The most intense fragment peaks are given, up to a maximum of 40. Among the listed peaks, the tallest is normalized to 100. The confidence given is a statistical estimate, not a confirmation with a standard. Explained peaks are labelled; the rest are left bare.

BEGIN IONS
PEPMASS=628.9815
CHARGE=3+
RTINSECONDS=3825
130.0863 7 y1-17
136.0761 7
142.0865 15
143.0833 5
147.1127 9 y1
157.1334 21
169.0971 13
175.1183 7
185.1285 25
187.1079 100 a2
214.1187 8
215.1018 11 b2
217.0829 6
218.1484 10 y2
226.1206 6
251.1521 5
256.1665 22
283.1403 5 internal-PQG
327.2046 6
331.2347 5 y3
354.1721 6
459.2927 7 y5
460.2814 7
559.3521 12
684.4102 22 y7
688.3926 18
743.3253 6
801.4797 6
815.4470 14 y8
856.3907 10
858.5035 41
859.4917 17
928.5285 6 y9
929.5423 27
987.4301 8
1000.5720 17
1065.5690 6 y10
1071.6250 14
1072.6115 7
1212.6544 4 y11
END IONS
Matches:
  DVDTNQFHIMPQGALAK (99%)
Modifications: none
Monoisotopic mass: 1883.9200 Da
Mass error: +1.4 ppm
Intensity explained: 37%
Bond coverage: 10 of 16
Protein match: Putative zinc metalloprotease SP_0263 (SP_0263, Q97SR2)
Residues: 199-215
Protein's organism: Streptococcus pneumoniae
Residues the ladder does not order: D1-V2, D3-Q6, P11-Q12, G13-A14
Another precursor seems to contribute: ALAAAGLEVTAIR [z=2] - 175.1183 -> y1; 185.1285 -> b2; 256.1665 -> b3; 327.2046 -> b4; 559.3521 -> y5; 801.4797 -> y7; 858.5035 -> y8; 929.5423 -> y9; 1000.5720 -> y10

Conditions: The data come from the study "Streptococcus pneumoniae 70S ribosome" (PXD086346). The sample under study is from Streptococcus pneumoniae TIGR4. Sample conditions: strain: TIGR4; material: purified 70S ribosome; genotype: wild type; extract: in-gel trypsin digest, three gel slices. The digest was prepared with trypsin. MS instrument: Q Exactive HF.